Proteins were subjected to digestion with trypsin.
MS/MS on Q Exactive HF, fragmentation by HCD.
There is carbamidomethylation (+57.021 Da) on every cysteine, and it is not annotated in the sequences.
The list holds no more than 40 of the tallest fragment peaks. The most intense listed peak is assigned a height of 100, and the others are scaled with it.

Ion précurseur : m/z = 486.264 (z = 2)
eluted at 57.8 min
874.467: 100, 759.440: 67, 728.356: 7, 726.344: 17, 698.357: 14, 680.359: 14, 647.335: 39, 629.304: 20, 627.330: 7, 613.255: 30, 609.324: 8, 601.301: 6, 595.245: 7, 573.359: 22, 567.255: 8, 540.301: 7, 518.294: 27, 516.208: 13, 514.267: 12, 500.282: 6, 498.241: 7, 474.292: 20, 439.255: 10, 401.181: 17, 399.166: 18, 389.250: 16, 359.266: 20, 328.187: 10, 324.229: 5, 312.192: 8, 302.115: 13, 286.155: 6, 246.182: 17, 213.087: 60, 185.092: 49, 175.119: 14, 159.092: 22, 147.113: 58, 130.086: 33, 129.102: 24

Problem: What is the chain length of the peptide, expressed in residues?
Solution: 8 residues.

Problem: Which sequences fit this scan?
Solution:
- PDWVDLVK (prob. 99%)

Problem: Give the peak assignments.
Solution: 874.467 [y7], 759.440 [y6], 213.087 [b2], 147.113 [y1], 185.092 [a2], 130.086 [y1-17], 613.255 [b5], 129.102 [y1-18], 573.359 [y5], 159.092 [Imm-W], 474.292 [y4], 359.266 [y3], 399.166 [b3], 401.181 [internal DWV], 246.182 [y2], 726.344 [b6], 302.115 [internal DW], 516.208 [internal DWVD], 514.267 [internal WVDL], 328.187 [internal VDL], 595.245 [b5-18], 286.155 [internal WV]